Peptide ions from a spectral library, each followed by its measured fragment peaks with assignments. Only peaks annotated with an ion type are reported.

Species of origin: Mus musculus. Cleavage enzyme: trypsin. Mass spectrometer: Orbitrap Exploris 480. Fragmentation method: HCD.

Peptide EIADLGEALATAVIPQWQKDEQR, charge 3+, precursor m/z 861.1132
157.1332 / 3 (IA-CO internal)
159.0900 / 4 (immonium W)
171.1122 / 3 (LG internal)
173.0921 / 4 (AT internal)
175.1188 / 18 (y1)
183.1486 / 4 (IP-CO internal)
185.1285 / 4 (IA internal)
187.0709 / 12 (AD internal)
201.0870 / 4 (EA internal)
201.1234 / 5 (DL-CO internal)
211.1442 / 4 (IP internal)
215.1386 / 47 (a2)
225.1232 / 7 (b2-H2O)
226.1186 / 9 (PQ internal)
229.1167 / 3 (DL internal)
243.1335 / 16 (b2)
244.1287 / 3 (KD internal)
254.1492 / 3 (TAV-H2O internal)
258.1073 / 11 (EQ internal)
272.1583 / 7 (TAV internal)
296.1602 / 10 (b3-H2O)
300.1551 / 10 (IAD internal)
303.1783 / 6 (y2)
314.1712 / 4 (b3)
343.1981 / 9 (ATAV internal)
411.1869 / 18 (b4-H2O)
429.1967 / 12 (b4)
432.2188 / 7 (y3)
438.2726 / 3 (VIPQ internal)
524.2707 / 4 (b5-H2O)
547.2440 / 4 (y4)
581.2900 / 4 (b6-H2O)
599.2957 / 4 (b6)
607.7983 / 23 (y9^2)
664.3399 / 5 (y10^2)
675.3414 / 21 (y5)
710.3347 / 3 (b7-H2O)
799.3823 / 3 (b8)
799.9166 / 4 (y13^2)
803.3972 / 5 (y6)
835.4393 / 5 (y14^2)
891.9697 / 3 (y15^2)
927.5032 / 4 (y16^2)
989.4799 / 9 (y7)
1020.5248 / 5 (y18^2)
1117.5360 / 4 (y8)
1197.5656 / 5 (y9-NH3)
1214.5913 / 100 (y9)
1327.6791 / 22 (y10)
1426.7401 / 11 (y11)
1497.7837 / 7 (y12)
1598.8271 / 7 (y13)
1669.8643 / 5 (y14)
Probability: 99%